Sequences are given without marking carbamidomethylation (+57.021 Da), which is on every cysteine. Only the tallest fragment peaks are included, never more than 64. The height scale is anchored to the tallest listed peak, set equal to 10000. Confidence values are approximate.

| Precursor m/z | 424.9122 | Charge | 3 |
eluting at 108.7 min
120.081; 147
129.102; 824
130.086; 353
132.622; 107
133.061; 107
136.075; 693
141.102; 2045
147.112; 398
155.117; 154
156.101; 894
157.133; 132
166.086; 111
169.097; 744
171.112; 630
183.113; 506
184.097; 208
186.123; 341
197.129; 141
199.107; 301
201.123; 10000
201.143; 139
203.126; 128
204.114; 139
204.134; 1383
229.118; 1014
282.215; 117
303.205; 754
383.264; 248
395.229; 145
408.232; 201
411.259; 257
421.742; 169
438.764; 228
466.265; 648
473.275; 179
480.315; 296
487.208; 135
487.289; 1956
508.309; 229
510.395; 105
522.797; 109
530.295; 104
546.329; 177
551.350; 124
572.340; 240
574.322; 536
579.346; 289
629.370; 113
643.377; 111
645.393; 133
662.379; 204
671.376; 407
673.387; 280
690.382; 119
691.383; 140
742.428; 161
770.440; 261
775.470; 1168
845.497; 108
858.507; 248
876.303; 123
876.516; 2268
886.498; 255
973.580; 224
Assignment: DIAPTLT(-18.01)LYVGK
ID confidence: 80%
Close rivals: DIAPT(-18.01)LTLYVGK - 5%
The peaks do not settle the modification site.
Annotation, taking the likeliest candidate: 129.102 is y1-18; 130.086 is y1-17; 136.075 is imm. Y; 141.102 is int(AP-28); 147.112 is y1; 169.097 is int(AP); 171.112 is int(PT-28); 186.123 is y2-18; 197.129 is int(LT(-18.01)); 199.107 is int(PT); 201.123 is a2; 204.134 is y2; 229.118 is b2; 303.205 is y3; 395.229 is int(PTLT(-18.01)); 411.259 is int(TLT(-18.01)L); 438.764 is y8^2; 466.265 is y4; 473.275 is int(LT(-18.01)LY); 487.289 is y9^2; 508.309 is int(PTLT(-18.01)L); 579.346 is y5; 662.379 is y6; 671.376 is int(PTLT(-18.01)LY); 775.470 is y7; 858.507 is y8-18; 876.516 is y8

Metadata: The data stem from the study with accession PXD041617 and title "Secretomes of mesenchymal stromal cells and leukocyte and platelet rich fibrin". The sample derives from Homo sapiens. The sample was digested using trypsin. Instrument = LTQ Orbitrap Elite; fragmentation = HCD.